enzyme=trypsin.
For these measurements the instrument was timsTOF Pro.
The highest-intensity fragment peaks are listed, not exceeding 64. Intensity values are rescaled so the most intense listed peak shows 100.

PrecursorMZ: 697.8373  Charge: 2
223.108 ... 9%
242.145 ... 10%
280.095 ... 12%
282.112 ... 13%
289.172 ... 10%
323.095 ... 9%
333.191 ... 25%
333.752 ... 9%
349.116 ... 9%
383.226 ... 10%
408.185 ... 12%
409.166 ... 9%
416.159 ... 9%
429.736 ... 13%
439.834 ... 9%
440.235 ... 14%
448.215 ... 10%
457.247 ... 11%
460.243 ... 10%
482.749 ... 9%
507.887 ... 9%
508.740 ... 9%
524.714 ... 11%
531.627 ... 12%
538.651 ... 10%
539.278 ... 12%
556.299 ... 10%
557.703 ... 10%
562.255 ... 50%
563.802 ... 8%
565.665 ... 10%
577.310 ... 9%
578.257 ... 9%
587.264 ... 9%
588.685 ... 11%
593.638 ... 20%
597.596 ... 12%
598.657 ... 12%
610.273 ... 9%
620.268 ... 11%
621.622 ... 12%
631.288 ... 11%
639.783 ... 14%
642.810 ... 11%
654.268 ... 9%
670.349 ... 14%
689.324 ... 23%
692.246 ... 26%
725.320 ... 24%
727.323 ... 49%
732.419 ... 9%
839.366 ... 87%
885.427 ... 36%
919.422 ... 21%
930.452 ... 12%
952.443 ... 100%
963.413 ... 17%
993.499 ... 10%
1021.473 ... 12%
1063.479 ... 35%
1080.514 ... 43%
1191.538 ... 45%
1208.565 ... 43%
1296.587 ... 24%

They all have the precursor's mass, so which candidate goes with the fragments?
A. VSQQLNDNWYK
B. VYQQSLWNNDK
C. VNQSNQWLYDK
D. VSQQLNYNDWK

D, VSQQLNYNDWK.

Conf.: firm
Peak labels: 952.443 -> y7 | 839.366 -> y6 | 562.255 -> y4 | 1191.538 -> y9-NH3 | 1080.514 -> y8 | 1208.565 -> y9 | 1063.479 -> y8-NH3 | 333.191 -> y2 | 725.320 -> y5 | 689.324 -> p-NH3++ | 670.349 -> b6 | 639.783 -> y10-NH3++ | 539.278 -> b5-NH3 | 448.215 -> y3 | 556.299 -> b5